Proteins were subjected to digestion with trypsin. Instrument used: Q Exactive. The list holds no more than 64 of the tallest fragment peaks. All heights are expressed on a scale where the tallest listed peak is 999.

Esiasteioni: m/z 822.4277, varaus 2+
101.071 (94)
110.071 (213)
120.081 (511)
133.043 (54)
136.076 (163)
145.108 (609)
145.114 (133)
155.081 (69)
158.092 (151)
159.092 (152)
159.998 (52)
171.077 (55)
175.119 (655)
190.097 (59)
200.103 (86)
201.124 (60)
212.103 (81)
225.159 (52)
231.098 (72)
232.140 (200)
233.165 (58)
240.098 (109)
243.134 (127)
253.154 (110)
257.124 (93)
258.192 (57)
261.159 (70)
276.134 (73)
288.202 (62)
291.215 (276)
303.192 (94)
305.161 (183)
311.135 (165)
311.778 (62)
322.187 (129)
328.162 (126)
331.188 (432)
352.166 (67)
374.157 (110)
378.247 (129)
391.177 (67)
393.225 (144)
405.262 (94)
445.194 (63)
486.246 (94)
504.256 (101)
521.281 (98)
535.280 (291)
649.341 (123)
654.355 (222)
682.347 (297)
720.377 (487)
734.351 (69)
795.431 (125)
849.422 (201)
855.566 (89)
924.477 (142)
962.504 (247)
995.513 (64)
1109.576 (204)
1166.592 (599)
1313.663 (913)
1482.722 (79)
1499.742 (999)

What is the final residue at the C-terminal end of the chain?
Arginine, written R.

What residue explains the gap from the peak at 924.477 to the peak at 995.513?
The residue matching the gap of 71.036 is alanine (A), residue mass 71.037.

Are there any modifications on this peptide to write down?
Yes. The peptide carries the following: an iTRAQ 4-plex tag on the N-terminus.

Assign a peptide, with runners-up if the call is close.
{"[iTRAQ4plex]-WFGFLEAQQAFR": "high"}

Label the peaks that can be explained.
101.071 (imm(Q)) | 120.081 (imm(F)) | 145.108 (tag ion) | 158.092 (y1-NH3) | 159.092 (imm(W)) | 175.119 (y1) | 200.103 (AQ internal) | 233.165 (FL-CO internal) | 243.134 (LE internal) | 257.124 (QQ internal) | 261.159 (FL internal) | 303.192 (a1) | 305.161 (y2-NH3) | 322.187 (y2) | 328.162 (AQQ internal) | 331.188 (b1) | 352.166 (FGF internal) | 393.225 (y3) | 504.256 (y4-NH3) | 521.281 (y4) | 535.280 (b3) | 649.341 (y5) | 654.355 (a4) | 682.347 (b4) | 720.377 (y6) | 795.431 (b5) | 849.422 (y7) | 924.477 (b6) | 962.504 (y8) | 995.513 (b7) | 1109.576 (y9) | 1166.592 (y10) | 1313.663 (y11)

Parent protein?
Bifunctional glutamate/proline--tRNA ligase (Eprs1, Q8CGC7), residues 150 to 161.